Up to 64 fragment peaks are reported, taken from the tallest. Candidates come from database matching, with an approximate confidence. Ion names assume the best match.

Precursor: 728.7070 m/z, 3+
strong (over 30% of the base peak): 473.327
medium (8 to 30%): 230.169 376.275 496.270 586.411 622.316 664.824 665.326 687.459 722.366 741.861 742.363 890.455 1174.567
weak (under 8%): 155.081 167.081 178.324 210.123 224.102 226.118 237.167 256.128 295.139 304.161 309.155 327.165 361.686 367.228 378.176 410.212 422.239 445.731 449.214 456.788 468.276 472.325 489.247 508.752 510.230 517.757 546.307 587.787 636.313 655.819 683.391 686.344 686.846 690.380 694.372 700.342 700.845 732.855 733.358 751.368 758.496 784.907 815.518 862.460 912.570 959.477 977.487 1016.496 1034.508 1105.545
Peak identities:
ion	m/z
int PG	155.081
int PGA	226.118
cleaved tag	230.169
y2²⁺	237.167
int PAS	256.128
int PGAT	327.165
b4²⁺	361.686
b1	367.228
y1	376.275
b5²⁺	410.212
b6²⁺	445.731
y7²⁺	456.788
a2	468.276
y2	473.327
b7²⁺	489.247
b2	496.270
b8-H2O²⁺	508.752
b8²⁺	517.757
y3	586.411
b10-H3PO4²⁺	587.787
b11-H3PO4²⁺	636.313
b12-H3PO4²⁺	664.824
b12-H3PO4²⁺+i	665.326
y4	687.459
a4	694.372
b13-H3PO4²⁺	700.342
b13-H3PO4²⁺+i	700.845
b4	722.366
y5	758.496
y6	815.518
a6	862.460
b6	890.455
y7	912.570
b7-H2O	959.477
b7	977.487
b8-H2O	1016.496
b8	1034.508
b9	1105.545
b10-H3PO4	1174.567
Proposed peptide: (+229.16)-HEPEPASGAS(+79.97)PGATIPK(+229.16)
Assignment confidence: confident, 99%
Competing matches: nothing close
Molecular formula: C87[13C]8H153N22[15N]2O32P
Calculated mass: 2183.1029 Da
Precursor error: -1.7 ppm
Intensity explained: 79%
Cleavages seen: 15 of 16
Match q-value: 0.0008
Precursor neutral mass: 2183.099 Da
Cleavage: one end was not made by the enzyme
Order not fixed by the main ion series: P3-E4

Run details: Origin (species): Mus musculus. Sample conditions: strain: C57BL/6J; material: quadriceps muscle; extract: TiO2 phosphopeptide enrichment (acetyl-lysine flow-through); sex: female; mixed groups: young, aged, aged + Corylin, pooled reference. The sample was digested using trypsin. Measured on Orbitrap Fusion Lumos.